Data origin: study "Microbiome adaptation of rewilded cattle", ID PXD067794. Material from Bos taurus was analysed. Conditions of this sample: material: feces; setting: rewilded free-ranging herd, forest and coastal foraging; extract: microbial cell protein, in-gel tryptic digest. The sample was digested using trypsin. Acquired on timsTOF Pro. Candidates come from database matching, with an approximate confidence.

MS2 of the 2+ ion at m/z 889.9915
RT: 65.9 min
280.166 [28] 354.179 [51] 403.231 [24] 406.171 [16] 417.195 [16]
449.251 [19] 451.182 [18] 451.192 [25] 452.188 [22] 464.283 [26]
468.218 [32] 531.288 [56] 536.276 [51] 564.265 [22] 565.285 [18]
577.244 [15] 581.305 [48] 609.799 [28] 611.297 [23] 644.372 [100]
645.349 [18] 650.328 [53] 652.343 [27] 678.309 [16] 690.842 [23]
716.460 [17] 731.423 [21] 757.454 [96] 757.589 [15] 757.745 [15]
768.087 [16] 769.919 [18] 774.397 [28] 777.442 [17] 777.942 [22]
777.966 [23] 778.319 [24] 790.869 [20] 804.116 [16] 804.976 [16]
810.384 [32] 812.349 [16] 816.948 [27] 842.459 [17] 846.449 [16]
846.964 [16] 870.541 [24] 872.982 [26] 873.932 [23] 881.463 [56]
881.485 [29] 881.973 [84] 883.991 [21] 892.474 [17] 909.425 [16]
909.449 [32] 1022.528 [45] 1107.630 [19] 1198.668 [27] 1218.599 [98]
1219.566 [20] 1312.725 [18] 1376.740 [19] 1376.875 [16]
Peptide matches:
* PQQNLNDVLLLQLDR	99%
Formula: C77H131N23O25
Calculated monoisotopic mass: 1777.9686 Da
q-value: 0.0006
Protein match: Azurocidin (AZU1, A0AAA9RU90)
Specificity: one end was not made by the enzyme
Residues whose order the peaks leave open: P1-Q2, N6-D7, L13-R15
Assignments: b3 = 354.179 | y3 = 403.231 | b4-17 = 451.192 | b4 = 468.218 | y4 = 531.288 | b5 = 581.305 | y5 = 644.372 | b6-17 = 678.309 | y6 = 757.454 | y13^2 = 777.442 | y13^2+i = 777.942 | b7 = 810.384 | y7 = 870.541 | prec-17^2 = 881.485 | b8 = 909.449 | b9 = 1022.528 | y10 = 1198.668 | b12 = 1376.740